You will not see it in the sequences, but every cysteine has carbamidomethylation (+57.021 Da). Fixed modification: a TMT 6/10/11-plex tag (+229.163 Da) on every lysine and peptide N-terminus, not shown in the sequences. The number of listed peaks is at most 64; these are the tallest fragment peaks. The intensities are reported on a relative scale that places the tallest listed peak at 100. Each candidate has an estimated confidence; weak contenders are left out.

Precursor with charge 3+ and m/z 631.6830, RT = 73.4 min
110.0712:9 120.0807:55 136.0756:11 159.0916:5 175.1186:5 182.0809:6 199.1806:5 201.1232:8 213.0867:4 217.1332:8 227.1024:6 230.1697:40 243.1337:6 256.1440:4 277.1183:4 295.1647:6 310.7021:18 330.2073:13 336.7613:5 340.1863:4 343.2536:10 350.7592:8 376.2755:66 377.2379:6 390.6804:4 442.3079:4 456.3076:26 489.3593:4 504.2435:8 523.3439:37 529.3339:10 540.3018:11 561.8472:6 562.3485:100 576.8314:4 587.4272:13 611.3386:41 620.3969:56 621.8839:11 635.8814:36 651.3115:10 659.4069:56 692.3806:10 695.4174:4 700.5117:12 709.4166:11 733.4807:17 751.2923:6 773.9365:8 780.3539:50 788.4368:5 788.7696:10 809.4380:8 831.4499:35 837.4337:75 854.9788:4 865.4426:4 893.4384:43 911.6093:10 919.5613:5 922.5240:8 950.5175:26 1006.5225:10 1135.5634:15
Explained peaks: 376.28 (y1) | 659.41 (y3) | 330.21 (y3++) | 504.24 (b2) | 651.31 (b3) | 780.35 (b4) | 893.44 (b5) | 1006.52 (b6) | 1135.56 (b7) | 865.44 (a5) | 120.08 (imm(F)) | 159.09 (imm(W)) | 230.17 (cleaved tag)
Candidate: CNFELLEVPWK 0.99
Chemical formula: C83[13C]8H139N17[15N]2O22S | Precursor mass error: -0.0 ppm | Share of listed intensity explained: 33% | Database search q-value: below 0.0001 | Measured neutral mass: 1892.027 Da

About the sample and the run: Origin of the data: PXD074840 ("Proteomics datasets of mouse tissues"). This one is from Mus musculus. Sample conditions: strain: C57BL/6N; sex: male and female mixed in TMT set. The proteins had been digested by trypsin. MS instrument: Orbitrap Exploris 240 | fragmentation: HCD.